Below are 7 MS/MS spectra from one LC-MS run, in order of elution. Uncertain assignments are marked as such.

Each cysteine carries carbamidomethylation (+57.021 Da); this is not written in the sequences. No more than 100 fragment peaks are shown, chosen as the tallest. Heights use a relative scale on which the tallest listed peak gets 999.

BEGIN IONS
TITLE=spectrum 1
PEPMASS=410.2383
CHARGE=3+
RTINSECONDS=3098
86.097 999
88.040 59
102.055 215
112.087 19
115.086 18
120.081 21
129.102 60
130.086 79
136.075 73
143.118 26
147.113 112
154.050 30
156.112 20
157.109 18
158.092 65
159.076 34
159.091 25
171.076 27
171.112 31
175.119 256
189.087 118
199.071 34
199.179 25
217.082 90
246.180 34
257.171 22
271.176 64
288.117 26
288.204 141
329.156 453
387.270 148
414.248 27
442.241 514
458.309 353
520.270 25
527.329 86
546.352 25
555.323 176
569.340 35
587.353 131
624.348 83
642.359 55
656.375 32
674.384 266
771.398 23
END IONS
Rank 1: RGDLLSEAVLR (99%)
Chemical formula: C52H93N17O17
Bonds covered: 8 of 10
Peak assignments: 175.119 -> y(1); 288.204 -> y(2); 387.270 -> y(3); 458.309 -> y(4); 587.353 -> y(5); 674.384 -> y(6); 329.156 -> b(3); 442.241 -> b(4); 555.323 -> b(5); 642.359 -> b(6); 771.398 -> b(7); 157.109 -> y(1)-H2O; 158.092 -> y(1)-NH3; 271.176 -> y(2)-NH3; 569.340 -> y(5)-H2O; 656.375 -> y(6)-H2O; 624.348 -> b(6)-H2O; 414.248 -> a(4); 527.329 -> a(5); 143.118 -> int. AV-CO; 171.112 -> int. AV; 189.087 -> int. SE-CO; 199.071 -> int. SE-H2O; 217.082 -> int. SE; 288.117 -> int. SEA; 86.097 -> immonium L/I; 88.040 -> immonium D; 102.055 -> immonium E; 112.087 -> immonium R-NH3

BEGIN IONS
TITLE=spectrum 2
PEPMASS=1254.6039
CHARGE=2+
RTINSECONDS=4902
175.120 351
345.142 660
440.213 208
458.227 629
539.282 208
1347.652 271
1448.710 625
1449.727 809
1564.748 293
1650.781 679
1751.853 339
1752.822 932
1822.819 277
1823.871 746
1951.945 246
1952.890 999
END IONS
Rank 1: TAGDLVEATSDTGSFMSFSSTLKR (90%)
Chemical formula: C106H170N28O40S
Bonds covered: 8 of 23
Peak assignments: 175.120 -> y(1); 1347.652 -> y(12); 1448.710 -> y(13); 1650.781 -> y(15); 1751.853 -> y(16); 1951.945 -> y(18); 345.142 -> b(4); 458.227 -> b(5); 440.213 -> b(5)-H2O; 539.282 -> b(6)-H2O

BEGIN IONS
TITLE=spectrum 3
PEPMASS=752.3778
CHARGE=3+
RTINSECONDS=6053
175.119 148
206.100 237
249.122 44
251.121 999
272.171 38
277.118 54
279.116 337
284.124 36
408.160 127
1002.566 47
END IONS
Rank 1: MFEATTTSGLVDALRETWAR (60%)
Peak assignments: 175.119 -> y(1); 1002.566 -> y(8); 279.116 -> b(2); 408.160 -> b(3); 251.121 -> a(2); 249.122 -> int. FE-CO; 277.118 -> int. FE

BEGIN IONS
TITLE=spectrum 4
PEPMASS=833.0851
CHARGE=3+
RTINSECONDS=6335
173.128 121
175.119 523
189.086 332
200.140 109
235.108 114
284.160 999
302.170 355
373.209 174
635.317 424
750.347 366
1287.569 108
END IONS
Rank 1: STLAYAFAAALIADRPDDETVMR (90%)
Chemical formula: C109H173N29O36S
Bonds covered: 6 of 22
Peak assignments: 175.119 -> y(1); 635.317 -> y(5); 750.347 -> y(6); 189.086 -> b(2); 302.170 -> b(3); 373.209 -> b(4); 1287.569 -> y(11)-NH3; 284.160 -> b(3)-H2O; 235.108 -> int. AY

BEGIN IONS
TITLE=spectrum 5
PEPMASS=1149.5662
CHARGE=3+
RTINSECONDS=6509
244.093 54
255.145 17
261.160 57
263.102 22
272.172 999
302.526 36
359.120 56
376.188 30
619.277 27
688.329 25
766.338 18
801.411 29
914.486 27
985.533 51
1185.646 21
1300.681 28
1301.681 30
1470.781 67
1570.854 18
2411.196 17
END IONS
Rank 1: LFDQDFPEEYKHEAQVGIDSLALLEATDPR (90%)
Chemical formula: C154H232N38O52
Bonds covered: 12 of 29
Peak assignments: 272.172 -> y(2); 688.329 -> y(6); 801.411 -> y(7); 914.486 -> y(8); 985.533 -> y(9); 1185.646 -> y(11); 1300.681 -> y(12); 1470.781 -> y(14); 261.160 -> b(2); 376.188 -> b(3); 619.277 -> b(5); 766.338 -> b(6); 255.145 -> y(2)-NH3; 244.093 -> int. DQ; 263.102 -> int. FD; 359.120 -> int. DQD; 1301.681 -> y(12) isotope

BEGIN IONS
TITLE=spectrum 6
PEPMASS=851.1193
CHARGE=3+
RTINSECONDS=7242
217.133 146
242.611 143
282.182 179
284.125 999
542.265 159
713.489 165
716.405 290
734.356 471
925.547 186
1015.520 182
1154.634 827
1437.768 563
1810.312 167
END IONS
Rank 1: MVQFEVPAIVPADPDANVADLLVK (60%)
Peak assignments: 1154.634 -> y(11); 1437.768 -> y(14); 734.356 -> b(6); 1015.520 -> b(9); 925.547 -> y(9)-NH3; 282.182 -> int. PAI; 284.125 -> int. PAD

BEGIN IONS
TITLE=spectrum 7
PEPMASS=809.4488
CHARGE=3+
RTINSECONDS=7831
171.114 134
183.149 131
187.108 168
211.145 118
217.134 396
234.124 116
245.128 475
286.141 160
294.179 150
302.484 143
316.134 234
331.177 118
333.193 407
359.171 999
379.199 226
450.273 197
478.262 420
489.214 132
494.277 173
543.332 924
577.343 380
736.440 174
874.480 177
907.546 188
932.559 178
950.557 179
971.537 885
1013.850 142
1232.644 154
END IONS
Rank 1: QPLGVVAAITPFNFPAM[Oxidation]IPLWK (90%)
Chemical formula: C118H180N26O27S
Bonds covered: 7 of 21
Peak assignments: 333.193 -> y(2); 543.332 -> y(4); 874.480 -> y(7); 971.537 -> y(8); 1232.644 -> y(10); 736.440 -> b(8); 950.557 -> b(10); 379.199 -> b(4)-NH3; 478.262 -> b(5)-NH3; 577.343 -> b(6)-NH3; 932.559 -> b(10)-H2O; 171.114 -> int. LG; 183.149 -> int. PL-CO; 211.145 -> int. PL; 217.134 -> int. PF-CO; 245.128 -> int. PF; 316.134 -> int. PAM[Oxidation]; 359.171 -> int. PFN

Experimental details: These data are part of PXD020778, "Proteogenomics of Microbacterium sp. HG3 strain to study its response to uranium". Species: Microbacterium sp. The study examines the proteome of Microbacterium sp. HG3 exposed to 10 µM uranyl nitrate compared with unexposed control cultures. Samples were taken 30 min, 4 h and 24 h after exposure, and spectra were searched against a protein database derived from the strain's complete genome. The enzyme used for digestion was trypsin. The experiment used Q Exactive HF as its mass spectrometer.